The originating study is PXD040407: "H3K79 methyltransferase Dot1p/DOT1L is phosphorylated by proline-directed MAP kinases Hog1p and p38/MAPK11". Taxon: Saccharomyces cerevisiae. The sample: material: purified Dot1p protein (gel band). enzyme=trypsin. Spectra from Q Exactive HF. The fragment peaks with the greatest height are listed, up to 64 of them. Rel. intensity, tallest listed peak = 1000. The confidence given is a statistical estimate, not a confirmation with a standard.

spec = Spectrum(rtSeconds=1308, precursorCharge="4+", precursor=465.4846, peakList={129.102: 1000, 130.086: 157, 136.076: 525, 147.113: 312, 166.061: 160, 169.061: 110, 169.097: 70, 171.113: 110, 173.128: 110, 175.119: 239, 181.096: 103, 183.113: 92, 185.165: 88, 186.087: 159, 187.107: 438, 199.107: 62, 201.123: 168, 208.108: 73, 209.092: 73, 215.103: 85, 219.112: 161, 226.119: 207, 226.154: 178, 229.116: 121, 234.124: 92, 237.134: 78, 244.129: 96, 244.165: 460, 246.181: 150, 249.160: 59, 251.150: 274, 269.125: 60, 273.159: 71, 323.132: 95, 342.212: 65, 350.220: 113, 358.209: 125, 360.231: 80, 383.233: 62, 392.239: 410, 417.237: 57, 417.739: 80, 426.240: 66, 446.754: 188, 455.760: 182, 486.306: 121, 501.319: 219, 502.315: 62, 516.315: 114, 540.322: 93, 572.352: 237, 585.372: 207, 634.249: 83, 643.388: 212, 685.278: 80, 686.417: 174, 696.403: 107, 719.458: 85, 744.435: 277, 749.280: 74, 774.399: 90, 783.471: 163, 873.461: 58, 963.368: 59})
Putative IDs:
#1 IDVDKM[Oxidation]ENDPTVKNPK	confident, 99%
Modifications: oxidation on M6; Order not fixed by the main ion series: I1-D2, V3-D9
Assigned peaks:
m/z 129.102: y1-18
m/z 244.165: y2
m/z 392.239: y7^2
m/z 147.113: y1
m/z 585.372: y5
m/z 226.154: y2-18
m/z 686.417: y6
m/z 201.123: a2
m/z 783.471: y7
m/z 130.086: y1-17
m/z 358.209: y3
m/z 229.116: b2
m/z 486.306: y4
m/z 342.212: internal VKN
m/z 383.233: y7-18^2